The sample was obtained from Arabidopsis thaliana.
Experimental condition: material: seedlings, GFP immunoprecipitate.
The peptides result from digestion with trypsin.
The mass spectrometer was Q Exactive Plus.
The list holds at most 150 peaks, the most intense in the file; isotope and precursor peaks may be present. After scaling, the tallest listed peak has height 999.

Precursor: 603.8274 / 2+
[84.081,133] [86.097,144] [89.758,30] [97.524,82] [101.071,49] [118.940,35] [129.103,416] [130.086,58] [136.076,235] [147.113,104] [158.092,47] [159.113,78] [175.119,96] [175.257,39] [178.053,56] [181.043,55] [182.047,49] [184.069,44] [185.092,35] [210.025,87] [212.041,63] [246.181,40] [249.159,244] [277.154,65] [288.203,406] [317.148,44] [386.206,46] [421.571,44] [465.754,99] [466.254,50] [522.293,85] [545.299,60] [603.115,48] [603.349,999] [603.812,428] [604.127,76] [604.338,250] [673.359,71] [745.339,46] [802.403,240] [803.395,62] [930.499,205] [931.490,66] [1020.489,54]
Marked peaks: 147.11 = y1+ +K | 246.18 = y2+ +V | 545.30 = y5+ +NAN | 673.36 = y6+ +Q | 802.40 = y7+ +E | 930.50 = y8+ +K | 465.75 = y8++ | 522.29 = y9++ +L | 277.15 = b2+ +YL | 129.10 = y1-H2O+ | 130.09 = y1-NH3+ | 249.16 = a2+ | 84.08 = Imm-K-NH3 | 86.10 = Imm-L/I | 101.07 = Imm-Q | 136.08 = Imm-Y | 466.25 = y8++ M+1
Proposed sequence: YLKEQNANVK
Certainty: firm
Calculated mass: 1205.6404 Da
Precursor mass error: -0.2 ppm
Share of listed intensity explained: 41%